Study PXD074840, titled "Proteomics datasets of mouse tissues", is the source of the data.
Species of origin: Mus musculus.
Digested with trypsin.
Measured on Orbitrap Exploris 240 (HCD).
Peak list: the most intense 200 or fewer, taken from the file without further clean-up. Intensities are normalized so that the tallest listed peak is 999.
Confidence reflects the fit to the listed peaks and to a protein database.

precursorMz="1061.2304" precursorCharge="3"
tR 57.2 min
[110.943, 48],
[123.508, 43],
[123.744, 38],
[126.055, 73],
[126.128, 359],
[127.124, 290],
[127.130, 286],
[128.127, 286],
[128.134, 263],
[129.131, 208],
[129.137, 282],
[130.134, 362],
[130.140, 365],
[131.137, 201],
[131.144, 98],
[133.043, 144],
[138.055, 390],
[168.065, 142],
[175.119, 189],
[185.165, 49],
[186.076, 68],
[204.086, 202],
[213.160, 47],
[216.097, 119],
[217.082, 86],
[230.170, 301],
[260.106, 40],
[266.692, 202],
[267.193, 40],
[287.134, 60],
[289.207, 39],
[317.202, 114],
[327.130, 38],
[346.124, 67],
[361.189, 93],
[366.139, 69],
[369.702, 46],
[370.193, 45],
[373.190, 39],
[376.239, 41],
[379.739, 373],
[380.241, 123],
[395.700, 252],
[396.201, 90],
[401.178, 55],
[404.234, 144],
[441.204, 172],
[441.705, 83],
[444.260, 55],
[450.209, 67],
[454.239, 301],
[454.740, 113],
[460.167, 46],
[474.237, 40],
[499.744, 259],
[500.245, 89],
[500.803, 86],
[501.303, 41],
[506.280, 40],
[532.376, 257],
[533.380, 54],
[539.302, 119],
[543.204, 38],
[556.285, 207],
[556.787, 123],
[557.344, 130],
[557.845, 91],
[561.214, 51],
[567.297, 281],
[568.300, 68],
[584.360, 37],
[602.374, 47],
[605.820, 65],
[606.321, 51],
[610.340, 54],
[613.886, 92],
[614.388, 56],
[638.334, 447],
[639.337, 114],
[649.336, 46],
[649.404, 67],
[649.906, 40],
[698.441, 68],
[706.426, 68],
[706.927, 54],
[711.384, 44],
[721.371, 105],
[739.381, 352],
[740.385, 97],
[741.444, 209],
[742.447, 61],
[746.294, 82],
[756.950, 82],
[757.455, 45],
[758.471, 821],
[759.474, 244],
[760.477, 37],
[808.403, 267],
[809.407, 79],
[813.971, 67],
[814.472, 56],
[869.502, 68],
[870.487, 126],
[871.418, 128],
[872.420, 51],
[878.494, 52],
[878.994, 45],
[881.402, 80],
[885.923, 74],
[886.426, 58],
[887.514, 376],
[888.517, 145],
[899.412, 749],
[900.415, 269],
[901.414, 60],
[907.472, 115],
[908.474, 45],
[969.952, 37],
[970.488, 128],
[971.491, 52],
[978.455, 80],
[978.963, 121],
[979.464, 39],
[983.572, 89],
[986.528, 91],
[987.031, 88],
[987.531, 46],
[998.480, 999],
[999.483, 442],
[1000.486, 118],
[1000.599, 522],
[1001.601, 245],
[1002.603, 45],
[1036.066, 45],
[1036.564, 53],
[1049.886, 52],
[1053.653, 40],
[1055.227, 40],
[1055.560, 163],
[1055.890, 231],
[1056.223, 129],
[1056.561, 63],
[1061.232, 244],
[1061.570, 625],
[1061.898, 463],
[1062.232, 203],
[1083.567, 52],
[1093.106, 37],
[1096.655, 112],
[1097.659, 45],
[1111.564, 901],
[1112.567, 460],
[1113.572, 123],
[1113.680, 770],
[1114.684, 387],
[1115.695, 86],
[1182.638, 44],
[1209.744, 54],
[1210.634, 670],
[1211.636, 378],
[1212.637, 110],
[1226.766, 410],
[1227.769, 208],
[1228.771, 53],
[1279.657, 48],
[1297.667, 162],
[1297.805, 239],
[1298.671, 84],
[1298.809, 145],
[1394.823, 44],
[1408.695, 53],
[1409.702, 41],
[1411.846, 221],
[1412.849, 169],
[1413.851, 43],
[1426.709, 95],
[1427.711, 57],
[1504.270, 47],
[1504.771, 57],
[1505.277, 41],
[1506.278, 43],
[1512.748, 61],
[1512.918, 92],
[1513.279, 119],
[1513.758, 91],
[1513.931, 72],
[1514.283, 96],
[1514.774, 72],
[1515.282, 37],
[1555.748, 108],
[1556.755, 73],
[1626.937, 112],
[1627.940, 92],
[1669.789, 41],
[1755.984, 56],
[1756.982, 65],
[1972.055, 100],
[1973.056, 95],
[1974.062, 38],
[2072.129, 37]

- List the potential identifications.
  (tmt)-SSYATC(cam)VLVSEENTNAIIIEPEK(tmt)R (0.99)

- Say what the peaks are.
    126.128 reporter ion
  127.124 reporter ion
  127.130 reporter ion
  128.127 reporter ion
  128.134 reporter ion
  129.131 reporter ion
  129.137 reporter ion
  130.134 reporter ion
  130.140 reporter ion
  131.137 reporter ion
  131.144 reporter ion
  133.043 Imm-C(cam)
  175.119 y(1)
  185.165 int VL-CO
  213.160 int VL
  216.097 int NT
  217.082 int SE
  230.170 whole tag
  260.106 int C(cam)V
  266.692 y(2)++
  267.193 y(2)++ 13C
  287.134 int TNA
  289.207 a(1)
  317.202 b(1)
  346.124 int SEE
  373.190 int C(cam)VL
  376.239 a(2)
  379.739 y(4)++
  380.241 y(4)++ 13C
  401.178 int NTNA
  404.234 b(2)
  444.260 y(5)++
  460.167 int SEEN
  474.237 int TC(cam)VL
  500.803 y(6)++
  501.303 y(6)++ 13C
  532.376 y(2)
  533.380 y(2) 13C
  539.302 a(3)
  557.344 y(7)++
  557.845 y(7)++ 13C
  567.297 b(3)
  568.300 b(3) 13C
  584.360 int PEK(tmt)
  610.340 a(4)
  613.886 y(8)++
  614.388 y(8)++ 13C
  638.334 b(4)
  639.337 b(4) 13C
  649.404 y(9)++
  649.906 y(9)++ 13C
  706.426 y(10)++
  706.927 y(10)++ 13C
  711.384 a(5)
  721.371 b(5)-H2O
  739.381 b(5)
  740.385 b(5) 13C
  741.444 y(4)-NH3
  742.447 y(4)-NH3 13C
  756.950 y(11)++
  757.455 y(11)++ 13C
  758.471 y(4)
  759.474 y(4) 13C
  760.477 y(4) 13C2
  813.971 y(12)++
  814.472 y(12)++ 13C
  869.502 y(5)-H2O
  870.487 y(5)-NH3
  871.418 a(6)
  872.420 a(6) 13C
  878.494 y(13)++
  878.994 y(13)++ 13C
  881.402 b(6)-H2O
  887.514 y(5)
  888.517 y(5) 13C
  899.412 b(6)
  900.415 b(6) 13C
  901.414 b(6) 13C2
  970.488 a(7)
  971.491 a(7) 13C
  983.572 y(6)-NH3
  986.528 y(15)++
  987.031 y(15)++ 13C
  987.531 y(15)++ 13C2
  998.480 b(7)
  999.483 b(7) 13C
  1000.486 b(7) 13C2
  1000.599 y(6)
  1001.601 y(6) 13C
  1002.603 y(6) 13C2
  1036.066 y(16)++
  1036.564 y(16)++ 13C
  1055.227 precursor-H2O+++
  1055.560 precursor-NH3+++
  1055.890 precursor-NH3+++ 13C
  1056.223 precursor-NH3+++ 13C2
  1056.561 precursor-NH3+++ 13C3
  1061.232 precursor+++
  1061.570 precursor+++ 13C
  1061.898 precursor+++ 13C2
  1062.232 precursor+++ 13C3
  1083.567 a(8)
  1096.655 y(7)-NH3
  1097.659 y(7)-NH3 13C
  1111.564 b(8)
  1112.567 b(8) 13C
  1113.572 b(8) 13C2
  1113.680 y(7)
  1114.684 y(7) 13C
  1115.695 y(7) 13C2
  1182.638 a(9)
  1209.744 y(8)-NH3
  1210.634 b(9)
  1211.636 b(9) 13C
  1212.637 b(9) 13C2
  1226.766 y(8)
  1227.769 y(8) 13C
  1228.771 y(8) 13C2
  1279.657 b(10)-H2O
  1297.667 b(10)
  1297.805 y(9)
  1298.671 b(10) 13C
  1298.809 y(9) 13C
  1394.823 y(10)-NH3
  1408.695 b(11)-H2O
  1409.702 b(11)-H2O 13C
  1411.846 y(10)
  1412.849 y(10) 13C
  1413.851 y(10) 13C2
  1426.709 b(11)
  1427.711 b(11) 13C
  1555.748 b(12)
  1556.755 b(12) 13C
  1626.937 y(12)
  1627.940 y(12) 13C
  1669.789 b(13)
  1755.984 y(13)
  1756.982 y(13) 13C
  1972.055 y(15)
  1973.056 y(15) 13C
  1974.062 y(15) 13C2